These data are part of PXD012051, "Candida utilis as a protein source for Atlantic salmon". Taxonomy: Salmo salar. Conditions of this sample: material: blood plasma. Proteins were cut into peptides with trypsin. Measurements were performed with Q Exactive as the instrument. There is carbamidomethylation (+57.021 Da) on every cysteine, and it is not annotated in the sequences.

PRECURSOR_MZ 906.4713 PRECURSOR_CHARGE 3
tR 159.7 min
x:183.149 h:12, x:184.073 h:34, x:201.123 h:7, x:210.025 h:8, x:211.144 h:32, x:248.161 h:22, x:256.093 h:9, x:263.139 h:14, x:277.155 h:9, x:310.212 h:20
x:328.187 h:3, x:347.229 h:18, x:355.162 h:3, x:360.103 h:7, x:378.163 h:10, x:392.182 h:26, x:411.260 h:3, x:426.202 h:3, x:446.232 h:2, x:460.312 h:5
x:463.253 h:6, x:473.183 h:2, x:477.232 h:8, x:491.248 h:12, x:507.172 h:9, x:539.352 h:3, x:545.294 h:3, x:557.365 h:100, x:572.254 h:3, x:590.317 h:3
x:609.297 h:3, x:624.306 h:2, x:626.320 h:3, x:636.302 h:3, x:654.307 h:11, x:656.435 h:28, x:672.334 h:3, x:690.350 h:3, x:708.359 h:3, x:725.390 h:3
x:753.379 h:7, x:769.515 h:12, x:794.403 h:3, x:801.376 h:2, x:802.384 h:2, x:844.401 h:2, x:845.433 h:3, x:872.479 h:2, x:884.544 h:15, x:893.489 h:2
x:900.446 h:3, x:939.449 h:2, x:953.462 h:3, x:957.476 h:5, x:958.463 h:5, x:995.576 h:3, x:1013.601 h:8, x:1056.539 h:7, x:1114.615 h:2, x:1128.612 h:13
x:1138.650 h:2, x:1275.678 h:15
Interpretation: YLDVYVFGVGSEIFDEDIVPLVTK (99%)
Modifications: none; Calculated mass: 2716.3888 Da; Error: +1.2 ppm; Cleavages seen: 18 of 23; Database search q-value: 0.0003; Source protein: C3/C5 convertase (LOC106563698, A0A1S3L2E5); Residues: 414-437; Neutral mass: 2716.392 Da; Residues the ladder does not order: Y1-L2, G10-I13, T23-K24
Peak assignments: int(PL-CO) = 183.149 | int(VT) = 201.123 | int(PL) = 211.144 | y_2 = 248.161 | int(VY) = 263.139 | b_2 = 277.155 | int(IVP) = 310.212 | int(LDV) = 328.187 | y_3 = 347.229 | int(DED) = 360.103 | int(DVY) = 378.163 | b_3 = 392.182 | int(PLVT) = 411.260 | y_4 = 460.312 | a_4 = 463.253 | int(DVYV) = 477.232 | b_4 = 491.248 | int(FDED) = 507.172 | y_5-H2O = 539.352 | y_5 = 557.365 | a_5 = 626.320 | b_5-H2O = 636.302 | b_5 = 654.307 | y_6 = 656.435 | a_6 = 725.390 | b_6 = 753.379 | y_7 = 769.515 | y_14-NH3^2 = 794.403 | y_8 = 884.544 | b_7 = 900.446 | b_8-H2O = 939.449 | b_8 = 957.476 | y_9-H2O = 995.576 | y_9 = 1013.601 | b_9 = 1056.539 | y_10 = 1128.612 | y_11 = 1275.678